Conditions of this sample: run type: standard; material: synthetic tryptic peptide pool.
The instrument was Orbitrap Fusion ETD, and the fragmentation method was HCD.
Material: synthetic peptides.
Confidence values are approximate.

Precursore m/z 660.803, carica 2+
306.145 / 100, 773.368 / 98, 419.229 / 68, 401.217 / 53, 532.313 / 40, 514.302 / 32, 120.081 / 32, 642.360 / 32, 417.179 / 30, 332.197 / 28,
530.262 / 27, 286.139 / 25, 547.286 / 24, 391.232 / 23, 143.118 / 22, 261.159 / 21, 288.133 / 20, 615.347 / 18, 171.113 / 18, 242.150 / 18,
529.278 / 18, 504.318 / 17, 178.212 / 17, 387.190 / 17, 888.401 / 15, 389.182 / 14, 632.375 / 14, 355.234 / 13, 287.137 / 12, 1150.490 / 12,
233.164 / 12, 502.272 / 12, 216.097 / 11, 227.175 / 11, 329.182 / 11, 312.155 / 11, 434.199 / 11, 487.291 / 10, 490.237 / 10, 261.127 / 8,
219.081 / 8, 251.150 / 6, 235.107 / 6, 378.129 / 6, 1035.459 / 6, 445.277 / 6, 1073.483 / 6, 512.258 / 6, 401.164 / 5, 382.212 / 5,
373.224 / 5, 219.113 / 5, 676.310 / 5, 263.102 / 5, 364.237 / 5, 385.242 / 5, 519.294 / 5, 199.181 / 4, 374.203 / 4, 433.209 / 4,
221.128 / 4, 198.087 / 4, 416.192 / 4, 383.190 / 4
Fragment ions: 773.368 y6, 120.081 imm F, 286.139 b3, 143.118 a2, 171.113 b2, 387.190 y6 2+, 888.401 y7, 1150.490 y9, 490.237 y4, 378.129 internal DFD, 1035.459 y8, 676.310 y5, 433.209 b4
Proposed sequence: GLDFDPWSNNR
Reliability: near certain
Calculated mass: 1319.5895 Da
Share of listed intensity explained: 24%
Stretches of unproven order: G1-L2, S8-R11